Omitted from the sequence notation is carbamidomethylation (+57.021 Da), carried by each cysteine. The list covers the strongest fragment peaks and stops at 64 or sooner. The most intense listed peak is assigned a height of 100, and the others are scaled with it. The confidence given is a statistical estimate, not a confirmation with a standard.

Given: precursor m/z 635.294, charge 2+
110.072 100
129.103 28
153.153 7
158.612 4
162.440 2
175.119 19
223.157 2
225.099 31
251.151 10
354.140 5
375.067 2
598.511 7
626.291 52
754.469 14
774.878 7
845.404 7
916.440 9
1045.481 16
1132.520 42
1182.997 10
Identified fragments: 110.072 = imm(H); 626.291 = p-H2O(2+); 1132.520 = y11; 225.099 = b2; 175.119 = y1; 1045.481 = y10; 916.440 = y9; 845.404 = y8; 354.140 = b3
Possible identities:
  HSEAAGTQTPDR (90%)
Modified residues: none; Molecular formula: C50H80N18O21; Theoretical neutral mass: 1268.5745 Da; Share of listed intensity explained: 75%; Bond coverage: 5 of 11; Source protein: Catalase (katE, Q88RL4); Protein's organism: Pseudomonas putida; Neutral mass: 1268.573 Da

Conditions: The sample material stems from Pseudomonas putida KT2440. Conditions of this sample: strain: PaW85 (KT2440 isogenic); material: whole cells; genotype: rluA deletion; medium: M9 glucose + casamino acids; time: mid-log phase. The proteins underwent trypsin digestion. Recorded on LTQ Orbitrap XL.